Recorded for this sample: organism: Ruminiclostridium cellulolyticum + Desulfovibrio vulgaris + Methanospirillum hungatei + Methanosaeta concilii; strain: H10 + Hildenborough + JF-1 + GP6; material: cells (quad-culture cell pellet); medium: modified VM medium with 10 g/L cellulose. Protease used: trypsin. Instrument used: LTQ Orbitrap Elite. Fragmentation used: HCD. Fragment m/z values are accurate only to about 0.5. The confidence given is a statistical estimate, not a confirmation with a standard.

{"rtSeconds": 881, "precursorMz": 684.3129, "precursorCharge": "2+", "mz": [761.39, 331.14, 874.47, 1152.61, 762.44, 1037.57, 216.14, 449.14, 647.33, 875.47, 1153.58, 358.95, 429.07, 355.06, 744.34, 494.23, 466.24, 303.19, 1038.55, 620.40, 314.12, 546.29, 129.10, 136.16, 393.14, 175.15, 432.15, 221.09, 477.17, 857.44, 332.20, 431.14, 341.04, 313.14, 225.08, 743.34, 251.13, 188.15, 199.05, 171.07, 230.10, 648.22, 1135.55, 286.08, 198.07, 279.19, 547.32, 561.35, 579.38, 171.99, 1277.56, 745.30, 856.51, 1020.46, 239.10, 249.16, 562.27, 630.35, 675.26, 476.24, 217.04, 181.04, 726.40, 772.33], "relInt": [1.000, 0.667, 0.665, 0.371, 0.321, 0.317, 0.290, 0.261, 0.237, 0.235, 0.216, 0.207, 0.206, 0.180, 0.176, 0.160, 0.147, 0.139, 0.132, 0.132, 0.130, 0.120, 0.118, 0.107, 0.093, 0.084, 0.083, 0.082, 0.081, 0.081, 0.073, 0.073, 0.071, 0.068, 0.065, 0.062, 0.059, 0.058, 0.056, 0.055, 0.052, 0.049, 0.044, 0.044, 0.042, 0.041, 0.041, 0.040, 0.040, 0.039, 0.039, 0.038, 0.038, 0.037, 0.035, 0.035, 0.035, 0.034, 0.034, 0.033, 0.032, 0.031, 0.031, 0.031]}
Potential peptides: {"TNDYINTNEQR": "99%"}
Modifications: none | Chemical formula: C55H86N18O23 | Calculated mass: 1366.6113 Da | Precursor mass error: -0.1 ppm | Intensity explained: 75% | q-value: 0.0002 | Organism: Ruminiclostridium cellulolyticum | Residues whose order the peaks leave open: T1-N2, E9-Q10
Assigned peaks: 175.15: y1, 432.15: y3, 546.29: y4, 647.33: y5, 761.39: y6, 874.47: y7, 1037.57: y8, 1152.61: y9, 216.14: b2, 331.14: b3, 494.23: b4, 286.08: y2-17, 630.35: y5-17, 743.34: y6-18, 744.34: y6-17, 856.51: y7-18, 857.44: y7-17, 1020.46: y8-17, 1135.55: y9-17, 198.07: b2-18, 199.05: b2-17, 313.14: b3-18, 314.12: b3-17, 476.24: b4-18, 477.17: b4-17, 188.15: a2, 466.24: a4, 579.38: a5, 303.19: y2 or a3, 675.26: parent-18^2, 136.16: imm. Y, 547.32: y4 isotope, 648.22: y5 isotope, 745.30: y6-17 isotope, 762.44: y6 isotope, 875.47: y7 isotope, 1038.55: y8 isotope, 1153.58: y9 isotope